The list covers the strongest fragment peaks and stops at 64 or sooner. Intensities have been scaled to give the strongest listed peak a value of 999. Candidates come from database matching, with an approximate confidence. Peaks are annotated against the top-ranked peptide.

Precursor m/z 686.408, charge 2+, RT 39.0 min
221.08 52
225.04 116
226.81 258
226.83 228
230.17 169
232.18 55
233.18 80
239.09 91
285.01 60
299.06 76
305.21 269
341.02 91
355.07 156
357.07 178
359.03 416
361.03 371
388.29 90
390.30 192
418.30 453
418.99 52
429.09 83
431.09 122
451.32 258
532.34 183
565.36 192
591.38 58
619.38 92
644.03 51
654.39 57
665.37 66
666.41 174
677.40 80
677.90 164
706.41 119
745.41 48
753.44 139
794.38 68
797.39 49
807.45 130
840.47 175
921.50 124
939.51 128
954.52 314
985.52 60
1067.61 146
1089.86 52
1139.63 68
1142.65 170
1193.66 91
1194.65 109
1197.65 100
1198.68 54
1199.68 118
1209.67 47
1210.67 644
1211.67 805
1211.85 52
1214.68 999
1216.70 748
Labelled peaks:
451.32	y(1)
565.36	y(2)
666.41	y(3)
753.44	y(4)
840.47	y(5)
954.52	y(6)
418.30	b(1)
532.34	b(2)
619.38	b(3)
706.41	b(4)
807.45	b(5)
921.50	b(6)
390.30	a(1)
591.38	a(3)
677.40	parent-18^2
677.90	parent-17^2
305.21	whole tag
Putative peptide: (tmtpro)-INSSTNK(tmtpro), 99%
Modified residues: a TMTpro tag on the N-terminus and a TMTpro tag on K7 | Bonds covered: 6 of 6 | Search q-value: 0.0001 | Precursor neutral mass: 1370.801 Da | Order not shown by the fragments: none

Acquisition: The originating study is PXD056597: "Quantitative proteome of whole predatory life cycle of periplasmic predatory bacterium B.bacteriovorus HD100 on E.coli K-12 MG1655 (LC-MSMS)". The sample was obtained from Bdellovibrio bacteriovorus HD100. Sample details: strain: HD100 and K-12 MG1655; material: cell pellet; genotype: wild type; medium: Ca/HEPES buffer. The digest was prepared with trypsin. The spectra were recorded on Orbitrap Fusion Lumos.